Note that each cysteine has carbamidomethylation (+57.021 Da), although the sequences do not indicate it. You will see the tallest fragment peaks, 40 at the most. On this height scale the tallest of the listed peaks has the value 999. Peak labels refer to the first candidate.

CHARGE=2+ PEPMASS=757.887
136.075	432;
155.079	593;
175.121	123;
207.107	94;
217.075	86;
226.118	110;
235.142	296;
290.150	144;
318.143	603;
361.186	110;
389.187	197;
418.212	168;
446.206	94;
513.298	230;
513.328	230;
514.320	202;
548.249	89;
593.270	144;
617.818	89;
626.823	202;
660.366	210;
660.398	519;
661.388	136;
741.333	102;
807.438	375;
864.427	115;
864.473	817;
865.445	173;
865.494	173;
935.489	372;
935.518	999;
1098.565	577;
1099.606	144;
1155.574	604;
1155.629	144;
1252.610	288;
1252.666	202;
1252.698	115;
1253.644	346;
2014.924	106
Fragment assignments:
Y immonium 136.08
int. PG 155.08
y1 175.12
int. PQ 226.12
a2 235.14
int. PGY 318.14
int. PGYAGF 593.27
y11 2+ 626.82
y6 807.44
y7 864.47
y8 935.52
y9 1098.57
y10 1155.57
y11 1252.67
ID: YVPGYAGFFPQLR, 0.99
PTMs: none
Elemental formula: C75H103N17O17
Calculated mass: 1513.7718 Da
Intensity explained: 56%
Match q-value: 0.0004
Neutral mass: 1513.759 Da
Specificity: one end was not made by the enzyme
Order taken from the database: Y1-V2, F8-L12

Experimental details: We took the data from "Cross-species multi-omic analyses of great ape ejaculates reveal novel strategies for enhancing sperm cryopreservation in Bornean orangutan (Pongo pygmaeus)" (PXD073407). Organisms in this study: Pan troglodytes and Pongo pygmaeus. Recorded for this sample: material: sperm cells. The digesting enzyme was trypsin. The measurements were made on Orbitrap Fusion.